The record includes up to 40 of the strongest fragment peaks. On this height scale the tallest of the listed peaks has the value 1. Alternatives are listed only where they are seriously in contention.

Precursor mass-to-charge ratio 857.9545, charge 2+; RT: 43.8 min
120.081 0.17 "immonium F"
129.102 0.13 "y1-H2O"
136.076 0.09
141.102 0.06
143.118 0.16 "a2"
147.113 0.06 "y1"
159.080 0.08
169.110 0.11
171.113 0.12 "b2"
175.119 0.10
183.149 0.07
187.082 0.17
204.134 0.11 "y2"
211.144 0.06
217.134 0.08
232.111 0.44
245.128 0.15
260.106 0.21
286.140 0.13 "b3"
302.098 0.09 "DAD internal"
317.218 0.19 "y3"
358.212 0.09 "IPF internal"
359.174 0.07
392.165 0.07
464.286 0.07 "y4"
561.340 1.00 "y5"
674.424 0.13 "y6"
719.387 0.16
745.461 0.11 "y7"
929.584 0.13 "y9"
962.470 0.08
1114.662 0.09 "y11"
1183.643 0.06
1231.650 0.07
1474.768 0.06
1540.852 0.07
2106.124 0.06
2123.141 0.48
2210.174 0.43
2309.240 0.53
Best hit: GIDADEGQALAIPFLGK
Confidence: secure
Other possibilities: none found
Mods: none
Monoisotopic mass: 1713.8938 Da
Mass error: +0.4 ppm
Share of listed intensity explained: 43%
Bonds covered: 11 of 16
From protein: Protein-S-isoprenylcysteine O-methyltransferase (LOC112291363, A0A7I4BZX6)
Location: 127-143
Observed mass: 1713.894 Da
Order taken from the database: G1-I2, A4-E6, G7-Q8, A9-L10

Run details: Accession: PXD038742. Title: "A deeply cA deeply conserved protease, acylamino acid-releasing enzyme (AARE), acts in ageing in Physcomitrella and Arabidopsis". Protonema extracts; anti-GFP (GFP-Trap) immunoprecipitation of Citrine-tagged AARE; SDS-PAGE band excision or on-bead trypsin digestion, C18 StageTips; nanoLC-MS/MS on Orbitrap Q Exactive Plus; Mascot and MaxQuant label-free quantification. Recorded for this sample: organism: Physcomitrella patens. Digestion of the proteins employed trypsin.